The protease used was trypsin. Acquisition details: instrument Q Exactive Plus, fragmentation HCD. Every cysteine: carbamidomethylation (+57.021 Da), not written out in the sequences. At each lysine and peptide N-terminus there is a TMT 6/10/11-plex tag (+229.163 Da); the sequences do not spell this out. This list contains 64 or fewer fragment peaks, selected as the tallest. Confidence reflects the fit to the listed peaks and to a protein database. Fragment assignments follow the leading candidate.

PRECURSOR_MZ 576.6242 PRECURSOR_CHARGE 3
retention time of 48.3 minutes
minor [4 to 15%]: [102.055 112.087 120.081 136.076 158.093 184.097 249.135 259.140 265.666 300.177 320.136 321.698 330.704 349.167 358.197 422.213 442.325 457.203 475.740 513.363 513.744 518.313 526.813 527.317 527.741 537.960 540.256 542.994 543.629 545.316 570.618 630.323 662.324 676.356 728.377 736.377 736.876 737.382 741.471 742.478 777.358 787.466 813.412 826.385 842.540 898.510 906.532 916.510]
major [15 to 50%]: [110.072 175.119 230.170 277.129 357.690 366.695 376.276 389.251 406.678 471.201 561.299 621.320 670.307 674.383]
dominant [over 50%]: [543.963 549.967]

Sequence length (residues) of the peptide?
13 residues.

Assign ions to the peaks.
y1 +R = 175.119 | y3 +LT = 389.251 | y5 +GD = 561.299 | y6 +L = 674.383 | y7 +L = 787.466 | y8 +E = 916.510 | b3 2+ +GSR = 265.666 | b4 2+ +S(+79.97) = 349.167 | b5 2+ +D = 406.678 | b6 2+ +E = 471.201 | b7 2+ +L = 527.741 | b10 2+ +LGD = 670.307 | y1-NH3 = 158.093 | y2-NH3 = 259.140 | b4-H3PO4 2+ = 300.177 | b5-H3PO4 2+ = 357.690 | b6-H3PO4 2+ = 422.213 | b10-H3PO4 2+ = 621.320 | parent-H3PO4 3+ = 543.963 | parent-H2O 3+ = 570.618 | imm. E = 102.055 | imm. R-NH3 = 112.087 | intact tag = 230.170

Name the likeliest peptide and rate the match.
- GSRS(+79.97)DELLGDLTR (85%)
- GS(+79.97)RSDELLGDLTR (15%)
The fragments leave the site open.

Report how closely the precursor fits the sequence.
The error is +3.1 ppm relative to the theoretical m/z of 576.6224.

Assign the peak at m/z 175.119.
m/z 175.119 is labelled y1, which refers to the last residue (R), charge 1+.